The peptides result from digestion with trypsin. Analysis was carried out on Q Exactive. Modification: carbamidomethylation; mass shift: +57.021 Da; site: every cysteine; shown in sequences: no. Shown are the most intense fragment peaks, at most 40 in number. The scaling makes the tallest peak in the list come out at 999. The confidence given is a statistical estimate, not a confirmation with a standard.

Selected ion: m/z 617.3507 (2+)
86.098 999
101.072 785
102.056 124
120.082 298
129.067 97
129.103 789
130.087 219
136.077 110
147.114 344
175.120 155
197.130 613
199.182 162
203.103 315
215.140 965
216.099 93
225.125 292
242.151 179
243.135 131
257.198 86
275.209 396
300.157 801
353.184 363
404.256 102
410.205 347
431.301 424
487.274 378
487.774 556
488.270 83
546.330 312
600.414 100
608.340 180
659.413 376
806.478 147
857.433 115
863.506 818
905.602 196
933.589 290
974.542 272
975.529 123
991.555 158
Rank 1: ELQGFLDGVKK - high
Formula: C56H92N14O17 | Mass error: +8.4 ppm | Explained intensity: 75% | Backbone bonds with an ion: 8 of 10 | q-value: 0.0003 | Neutral mass: 1232.687 Da | Residues whose order the peaks leave open: E1-L2, G8-V9
Fragment ions: 86.098 immonium L/I, 101.072 immonium Q, 102.056 a1+, 120.082 immonium F, 129.103 y1-H2O+, 130.087 y1-NH3+, 147.114 y1+, 215.140 a2+, 225.125 b2-H2O+, 242.151 int LQ, 243.135 b2+, 257.198 y2-H2O+, 275.209 y2+, 353.184 b3-H2O+, 410.205 b4-H2O+, 431.301 y4+, 487.274 y9-H2O++, 487.774 y9-NH3++, 546.330 y5+, 608.340 parent-H2O++, 659.413 y6+, 806.478 y7+, 863.506 y8+, 974.542 y9-NH3+, 991.555 y9+